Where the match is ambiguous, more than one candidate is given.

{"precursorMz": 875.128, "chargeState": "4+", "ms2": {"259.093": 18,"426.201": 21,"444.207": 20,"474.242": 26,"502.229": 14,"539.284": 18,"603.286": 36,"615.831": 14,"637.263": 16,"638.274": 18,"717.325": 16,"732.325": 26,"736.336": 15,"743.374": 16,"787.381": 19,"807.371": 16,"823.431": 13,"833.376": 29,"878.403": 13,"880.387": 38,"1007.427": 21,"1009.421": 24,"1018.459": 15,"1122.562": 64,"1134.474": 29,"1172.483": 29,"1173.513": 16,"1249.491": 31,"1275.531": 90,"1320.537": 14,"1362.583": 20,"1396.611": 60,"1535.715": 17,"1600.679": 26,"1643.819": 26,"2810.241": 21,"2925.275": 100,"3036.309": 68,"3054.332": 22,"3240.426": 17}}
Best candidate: EEWQDEEFPRPLPEDTHSPGDEEESAGAEGK - 60%
Marked peaks: 1275.53 = y13; 638.27 = y13(2+); 1362.58 = y14; 1600.68 = y16; 2810.24 = y26; 2925.28 = y27; 1018.46 = y28(3+); 259.09 = b2; 444.21 = y5-NH3; 1396.61 = y26-H2O(2+); 3036.31 = y28-NH3

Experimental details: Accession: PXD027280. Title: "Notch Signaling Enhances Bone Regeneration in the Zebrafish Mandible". Derived from Danio rerio. Recorded for this sample: material: regenerating mandible tissue. Enzyme: trypsin. Data acquired on Q Exactive HF. Fragment peaks have been charge-reduced to 1+ wherever their charge could be determined.